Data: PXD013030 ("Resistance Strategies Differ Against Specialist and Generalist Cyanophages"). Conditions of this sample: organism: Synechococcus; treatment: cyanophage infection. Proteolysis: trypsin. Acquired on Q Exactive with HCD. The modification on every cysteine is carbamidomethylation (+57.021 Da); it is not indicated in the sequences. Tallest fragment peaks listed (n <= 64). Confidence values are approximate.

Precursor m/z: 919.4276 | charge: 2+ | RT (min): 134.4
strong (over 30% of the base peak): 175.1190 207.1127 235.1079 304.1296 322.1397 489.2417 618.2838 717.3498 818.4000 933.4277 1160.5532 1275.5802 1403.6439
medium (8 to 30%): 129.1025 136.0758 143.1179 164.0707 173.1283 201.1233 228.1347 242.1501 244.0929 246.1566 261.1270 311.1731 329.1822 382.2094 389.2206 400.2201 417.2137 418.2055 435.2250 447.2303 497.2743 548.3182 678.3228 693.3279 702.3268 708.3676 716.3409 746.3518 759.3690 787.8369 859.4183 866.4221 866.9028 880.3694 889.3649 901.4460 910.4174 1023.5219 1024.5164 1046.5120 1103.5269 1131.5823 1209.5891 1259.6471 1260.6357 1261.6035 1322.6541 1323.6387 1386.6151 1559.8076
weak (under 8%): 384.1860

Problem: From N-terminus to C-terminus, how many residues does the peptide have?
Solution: Length: 17 residues.

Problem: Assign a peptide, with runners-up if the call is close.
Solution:
#1 AYSLQDGGLDTVEANER	very likely

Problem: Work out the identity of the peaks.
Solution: 136.0758 = Y immonium | 173.1283 = int SL-CO | 175.1190 = y1 | 201.1233 = int SL | 207.1127 = a2 | 228.1347 = int GGL | 235.1079 = b2 | 242.1501 = int LQ | 244.0929 = int QD | 304.1296 = b3-H2O | 311.1731 = int SLQ-H2O | 322.1397 = b3 | 329.1822 = int SLQ | 417.2137 = b4-H2O | 418.2055 = y3 | 435.2250 = b4 | 489.2417 = y4 | 618.2838 = y5 | 702.3268 = y13++ | 717.3498 = y6 | 818.4000 = y7 | 933.4277 = y8 | 1046.5120 = y9 | 1103.5269 = y10 | 1160.5532 = y11 | 1275.5802 = y12 | 1386.6151 = y13-NH3 | 1403.6439 = y13

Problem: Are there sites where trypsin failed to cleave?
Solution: No missed cleavages.

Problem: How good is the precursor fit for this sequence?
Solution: Calculated m/z 919.4318 implies an error of -4.5 ppm.

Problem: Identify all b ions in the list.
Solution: b2, b3 and b4.

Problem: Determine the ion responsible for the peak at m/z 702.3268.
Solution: Ion: y13++. m/z: 702.3268. Corresponds to the last 13 residues (QDGGLDTVEANER), charge 2+.